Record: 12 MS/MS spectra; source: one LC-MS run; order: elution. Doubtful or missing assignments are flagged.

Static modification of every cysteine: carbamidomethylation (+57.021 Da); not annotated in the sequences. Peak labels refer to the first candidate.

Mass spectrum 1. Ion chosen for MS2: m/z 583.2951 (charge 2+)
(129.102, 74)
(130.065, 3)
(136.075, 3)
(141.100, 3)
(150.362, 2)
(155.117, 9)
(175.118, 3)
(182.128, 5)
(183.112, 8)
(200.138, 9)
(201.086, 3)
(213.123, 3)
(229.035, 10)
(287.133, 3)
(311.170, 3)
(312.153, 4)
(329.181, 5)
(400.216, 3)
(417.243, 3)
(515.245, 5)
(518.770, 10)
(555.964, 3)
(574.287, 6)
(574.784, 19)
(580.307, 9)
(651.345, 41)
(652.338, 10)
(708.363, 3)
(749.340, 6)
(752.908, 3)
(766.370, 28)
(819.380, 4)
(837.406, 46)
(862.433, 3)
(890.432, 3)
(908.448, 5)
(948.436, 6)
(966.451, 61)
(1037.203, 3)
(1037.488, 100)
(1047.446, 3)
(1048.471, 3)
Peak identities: y3 = 417.243, y4 = 580.307, y5 = 651.345, y6 = 766.370, y7 = 837.406, y8 = 966.451, y9 = 1037.488, b2 = 200.138, b3 = 329.181, b4 = 400.216, b5 = 515.245, b7 = 749.340, b8 = 862.433, y2-NH3 = 287.133, y8-H2O = 948.436, b2-H2O = 182.128, b2-NH3 = 183.112, b3-H2O = 311.170, b3-NH3 = 312.153, prec-H2O++ = 574.287, prec-NH3++ = 574.784, internal AE = 201.086, imm. Y = 136.075
Call: KAEADAYIRE (confidence 0.99)
Modifications: none
Chemical formula: C50H80N14O18
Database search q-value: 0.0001
Order taken from the database: R9-E10

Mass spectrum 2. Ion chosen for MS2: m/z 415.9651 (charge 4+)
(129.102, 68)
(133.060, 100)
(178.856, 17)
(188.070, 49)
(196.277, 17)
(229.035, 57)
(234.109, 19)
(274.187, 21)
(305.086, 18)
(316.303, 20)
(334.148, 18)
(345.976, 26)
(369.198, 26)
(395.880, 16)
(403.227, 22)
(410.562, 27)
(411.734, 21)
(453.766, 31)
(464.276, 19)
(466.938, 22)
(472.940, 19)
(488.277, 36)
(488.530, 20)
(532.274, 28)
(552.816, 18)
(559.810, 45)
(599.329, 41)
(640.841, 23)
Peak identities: y1 = 133.060, y2 = 234.109, b8++ = 453.766, b11++ = 599.329, b12-H2O++ = 640.841
Call: KSRGVLHQFSGTETN (confidence 0.90)
Modifications: none
Chemical formula: C70H113N23O24
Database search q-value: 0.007
Order taken from the database: K1-Q8, F9-G11, T12-E13

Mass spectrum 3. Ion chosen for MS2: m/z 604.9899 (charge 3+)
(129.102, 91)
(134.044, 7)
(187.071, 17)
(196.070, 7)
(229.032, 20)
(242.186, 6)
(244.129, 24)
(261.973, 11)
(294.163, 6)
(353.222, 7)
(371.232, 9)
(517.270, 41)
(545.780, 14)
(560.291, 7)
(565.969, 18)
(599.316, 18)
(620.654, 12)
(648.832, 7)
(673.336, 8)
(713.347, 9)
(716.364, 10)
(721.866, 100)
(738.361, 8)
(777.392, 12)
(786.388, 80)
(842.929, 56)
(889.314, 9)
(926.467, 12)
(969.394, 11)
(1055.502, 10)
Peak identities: y5 = 517.270, y13++ = 673.336, y14++ = 721.866, y15++ = 786.388, y16++ = 842.929, b2 = 242.186, y14-NH3++ = 713.347, prec-NH3+++ = 599.316
Call: KLEPSQRAASLDTRGSP (confidence 0.90)
Modifications: none
Chemical formula: C75H129N25O27
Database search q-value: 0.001
Order taken from the database: S5-D12, T13-P17

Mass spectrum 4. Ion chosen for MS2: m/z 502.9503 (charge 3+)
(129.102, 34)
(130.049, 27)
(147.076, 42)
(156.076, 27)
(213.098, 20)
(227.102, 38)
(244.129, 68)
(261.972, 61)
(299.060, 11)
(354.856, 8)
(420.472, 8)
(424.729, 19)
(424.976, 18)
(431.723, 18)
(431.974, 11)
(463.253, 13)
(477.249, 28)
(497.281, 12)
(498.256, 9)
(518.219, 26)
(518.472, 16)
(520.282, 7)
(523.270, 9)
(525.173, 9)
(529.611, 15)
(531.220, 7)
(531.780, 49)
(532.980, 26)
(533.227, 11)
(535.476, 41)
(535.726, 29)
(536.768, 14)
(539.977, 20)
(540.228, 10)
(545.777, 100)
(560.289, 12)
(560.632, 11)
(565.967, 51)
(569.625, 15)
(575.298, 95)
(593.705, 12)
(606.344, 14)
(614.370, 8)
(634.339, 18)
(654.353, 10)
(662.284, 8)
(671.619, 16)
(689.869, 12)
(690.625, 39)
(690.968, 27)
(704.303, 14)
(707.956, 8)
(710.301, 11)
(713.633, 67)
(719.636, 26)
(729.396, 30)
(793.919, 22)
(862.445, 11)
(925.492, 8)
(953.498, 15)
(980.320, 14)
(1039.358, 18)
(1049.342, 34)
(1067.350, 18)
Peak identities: y1 = 156.076, y2 = 213.098, y13++ = 654.353, y14++ = 689.869, y11-H2O++ = 560.289, prec-NH3+++ = 497.281
Call: KAGLRVSAPEVSVGH (confidence 0.90)
Modifications: none
Chemical formula: C65H111N21O20
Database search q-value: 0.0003
Order taken from the database: G3-V13

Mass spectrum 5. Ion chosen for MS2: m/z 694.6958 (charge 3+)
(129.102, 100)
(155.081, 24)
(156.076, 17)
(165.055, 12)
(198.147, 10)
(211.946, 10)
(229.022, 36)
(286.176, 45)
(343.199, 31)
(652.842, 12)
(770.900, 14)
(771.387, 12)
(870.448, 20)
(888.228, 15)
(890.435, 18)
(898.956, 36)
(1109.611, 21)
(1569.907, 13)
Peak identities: y3 = 286.176, y4 = 343.199, y11 = 1109.611, b14++ = 770.900, b16++ = 870.448, b17++ = 898.956, b17-NH3++ = 890.435, internal GP = 155.081
Call: KVAVTEGCQPSRVQAQGPGL (confidence 0.60)

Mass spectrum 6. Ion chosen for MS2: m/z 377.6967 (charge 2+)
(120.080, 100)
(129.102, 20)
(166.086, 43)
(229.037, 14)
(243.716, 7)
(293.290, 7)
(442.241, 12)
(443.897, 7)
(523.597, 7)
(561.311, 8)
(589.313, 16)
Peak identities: y1 = 166.086, b6 = 442.241, b7 = 589.313, a7 = 561.311, imm. F = 120.080
Call: KGGAAGFF (confidence 0.90)
Modifications: none
Chemical formula: C36H51N9O9
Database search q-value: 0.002
Order taken from the database: K1-G6

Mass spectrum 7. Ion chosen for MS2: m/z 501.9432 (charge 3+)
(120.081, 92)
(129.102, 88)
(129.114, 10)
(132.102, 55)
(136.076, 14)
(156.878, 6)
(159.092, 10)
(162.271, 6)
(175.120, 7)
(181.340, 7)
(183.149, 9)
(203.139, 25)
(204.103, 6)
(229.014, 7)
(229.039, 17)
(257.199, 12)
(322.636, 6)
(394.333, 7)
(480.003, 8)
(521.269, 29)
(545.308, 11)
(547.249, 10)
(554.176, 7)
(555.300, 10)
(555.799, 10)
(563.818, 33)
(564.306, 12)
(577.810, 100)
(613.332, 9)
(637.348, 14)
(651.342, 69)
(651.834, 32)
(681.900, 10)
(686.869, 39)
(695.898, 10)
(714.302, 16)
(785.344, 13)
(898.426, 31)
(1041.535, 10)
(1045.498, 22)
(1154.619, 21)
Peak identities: y1 = 132.102, y2 = 203.139, b2 = 257.199, b2++ = 129.102, b9 = 1041.535, b9++ = 521.269, b10 = 1154.619, b10++ = 577.810, b11++ = 651.342, b12++ = 686.869, internal PERSED = 714.302, imm. F = 120.081, imm. R = 129.114
Call: KKPERSEDALFAL (confidence 0.90)
Modifications: none
Chemical formula: C67H110N18O21
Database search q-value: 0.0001
Order taken from the database: P3-A9

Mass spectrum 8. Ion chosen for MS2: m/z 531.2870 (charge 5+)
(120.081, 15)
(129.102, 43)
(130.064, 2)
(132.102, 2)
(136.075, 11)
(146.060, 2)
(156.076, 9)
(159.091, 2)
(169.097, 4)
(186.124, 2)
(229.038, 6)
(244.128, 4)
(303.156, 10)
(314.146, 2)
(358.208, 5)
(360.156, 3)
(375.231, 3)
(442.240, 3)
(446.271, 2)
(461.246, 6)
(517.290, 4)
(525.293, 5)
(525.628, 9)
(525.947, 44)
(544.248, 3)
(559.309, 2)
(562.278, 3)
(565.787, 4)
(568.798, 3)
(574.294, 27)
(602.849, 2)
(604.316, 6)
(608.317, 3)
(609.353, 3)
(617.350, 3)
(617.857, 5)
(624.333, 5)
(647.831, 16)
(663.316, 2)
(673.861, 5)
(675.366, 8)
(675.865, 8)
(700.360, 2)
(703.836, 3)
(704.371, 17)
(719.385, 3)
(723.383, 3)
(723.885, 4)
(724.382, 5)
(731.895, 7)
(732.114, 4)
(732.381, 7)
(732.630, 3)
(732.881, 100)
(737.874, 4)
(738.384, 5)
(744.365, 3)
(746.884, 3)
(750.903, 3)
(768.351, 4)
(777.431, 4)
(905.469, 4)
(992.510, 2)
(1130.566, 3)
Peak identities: y3 = 375.231, y9 = 905.469, y10++ = 517.290, y12++ = 624.333, y13++ = 673.861, b7 = 777.431, b10++ = 568.798, b11++ = 604.316, y3-NH3 = 358.208, y7-NH3 = 700.360, y11-H2O = 1130.566, y11-H2O++ = 565.787, imm. F = 120.081
Call: KIHGQNVPFDAVVVDKSTGEGVIRS (confidence 0.90)
Modifications: none
Chemical formula: C116H190N34O37
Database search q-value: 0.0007
Order taken from the database: K1-V7, P8-D10, V14-D15, S17-V22, I23-S25

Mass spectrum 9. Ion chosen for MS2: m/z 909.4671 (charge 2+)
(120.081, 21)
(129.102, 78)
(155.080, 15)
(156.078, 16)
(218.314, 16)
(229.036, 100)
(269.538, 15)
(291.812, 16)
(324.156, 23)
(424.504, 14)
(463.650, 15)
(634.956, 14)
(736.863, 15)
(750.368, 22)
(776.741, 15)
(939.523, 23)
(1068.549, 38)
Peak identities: y3 = 324.156, y7 = 750.368, b9 = 939.523, b10 = 1068.549, imm. F = 120.081
Call: KIIQGQGVDEPLSETGF (confidence 0.60)

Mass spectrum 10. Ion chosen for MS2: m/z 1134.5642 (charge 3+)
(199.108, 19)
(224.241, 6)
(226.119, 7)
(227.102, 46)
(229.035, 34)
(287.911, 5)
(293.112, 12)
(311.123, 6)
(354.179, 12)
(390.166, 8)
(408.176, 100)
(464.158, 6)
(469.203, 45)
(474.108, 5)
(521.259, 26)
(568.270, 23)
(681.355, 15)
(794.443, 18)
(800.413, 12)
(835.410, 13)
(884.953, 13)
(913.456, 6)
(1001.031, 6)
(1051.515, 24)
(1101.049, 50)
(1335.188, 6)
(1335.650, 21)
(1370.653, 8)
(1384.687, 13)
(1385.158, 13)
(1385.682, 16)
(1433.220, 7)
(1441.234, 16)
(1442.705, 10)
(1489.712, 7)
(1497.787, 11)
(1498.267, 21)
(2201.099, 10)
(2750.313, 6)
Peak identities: y2 = 311.123, y3 = 408.176, y4 = 521.259, b8 = 800.413, b17++ = 835.410, b18++ = 884.953, b19++ = 913.456, b21++ = 1051.515, b22 = 2201.099, b22++ = 1101.049, b27++ = 1384.687, b28++ = 1441.234, b29++ = 1497.787, y2-H2O = 293.112, y3-H2O = 390.166, b27-H2O = 2750.313, internal PE-CO = 199.108, internal PQ = 226.119, internal PE = 227.102, internal PQQ = 354.179, internal PQQD = 469.203, internal PQQDV = 568.270, internal PQQDVI = 681.355
Call: KTVEEAAAPREGQGSSAVGFEVPQQDVILPEY (confidence 0.90)
Modifications: none
Chemical formula: C149H233N39O52
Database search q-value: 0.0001
Order taken from the database: K1-A8, P9-A17, F20-E21, P23-V27, E31-Y32

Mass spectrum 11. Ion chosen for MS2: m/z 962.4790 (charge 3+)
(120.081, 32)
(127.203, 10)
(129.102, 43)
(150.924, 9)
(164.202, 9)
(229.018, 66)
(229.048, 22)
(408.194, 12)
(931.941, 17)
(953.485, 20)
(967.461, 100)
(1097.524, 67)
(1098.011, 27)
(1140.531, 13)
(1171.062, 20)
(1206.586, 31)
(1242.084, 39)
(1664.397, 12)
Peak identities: b18++ = 931.941, b19++ = 967.461, b21++ = 1097.524, b22++ = 1171.062, b23++ = 1206.586, b24++ = 1242.084, internal PYF = 408.194, imm. F = 120.081
Call: KGQDGRIGVVGGCQEYTGAPYFAAISAL (confidence 0.60)

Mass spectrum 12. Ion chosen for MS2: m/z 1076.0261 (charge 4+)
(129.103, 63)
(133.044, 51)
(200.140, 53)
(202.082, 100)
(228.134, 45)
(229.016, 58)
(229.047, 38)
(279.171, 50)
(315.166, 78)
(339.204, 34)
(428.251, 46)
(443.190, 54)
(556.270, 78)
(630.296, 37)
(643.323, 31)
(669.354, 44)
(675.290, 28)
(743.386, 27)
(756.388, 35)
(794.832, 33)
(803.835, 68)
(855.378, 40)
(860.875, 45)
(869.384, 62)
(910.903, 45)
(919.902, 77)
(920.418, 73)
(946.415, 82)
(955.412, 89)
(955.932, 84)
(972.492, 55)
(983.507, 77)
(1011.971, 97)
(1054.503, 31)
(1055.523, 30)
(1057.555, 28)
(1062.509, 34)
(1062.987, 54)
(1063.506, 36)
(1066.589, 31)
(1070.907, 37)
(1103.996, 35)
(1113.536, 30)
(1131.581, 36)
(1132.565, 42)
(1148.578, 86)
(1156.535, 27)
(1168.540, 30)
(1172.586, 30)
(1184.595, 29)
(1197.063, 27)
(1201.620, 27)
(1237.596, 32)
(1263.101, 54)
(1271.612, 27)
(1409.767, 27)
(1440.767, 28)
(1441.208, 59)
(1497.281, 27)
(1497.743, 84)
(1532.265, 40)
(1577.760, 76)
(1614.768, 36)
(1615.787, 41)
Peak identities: y2 = 279.171, y11 = 1148.578, b5 = 643.323, b8 = 972.492, b11++ = 675.290, b15++ = 869.384, b16++ = 919.902, b17++ = 955.412, b18++ = 1011.971, b19++ = 1062.509, b21++ = 1156.535, y11-NH3 = 1131.581, b14-H2O++ = 803.835, b15-NH3++ = 860.875, b16-H2O++ = 910.903, b17-H2O++ = 946.415, b20-H2O++ = 1103.996, b22-H2O++ = 1197.063, internal SNI = 315.166, internal SNII = 428.251, internal PSGSN = 443.190, imm. C(cam) = 133.044
Call: KTFHETLDCCGSSTLTALTTSVLKNNLCPSGSNIISNLF (confidence 0.90)
Modifications: only the fixed ones
Chemical formula: C183H298N50O63S3
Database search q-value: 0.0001
Order taken from the database: K1-E5, T6-D8, C9-G11, S12-L15, T20-S21, V22-C28, P29-N37, L38-F39

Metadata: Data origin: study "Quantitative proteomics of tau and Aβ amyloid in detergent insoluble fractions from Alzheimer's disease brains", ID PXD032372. Source species: Homo sapiens. Conditions of this sample: material: frontal cortex; clinical group: Alzheimer's disease. Proteins were cut into peptides with Lys-N. Run on Orbitrap Eclipse, fragmented with HCD.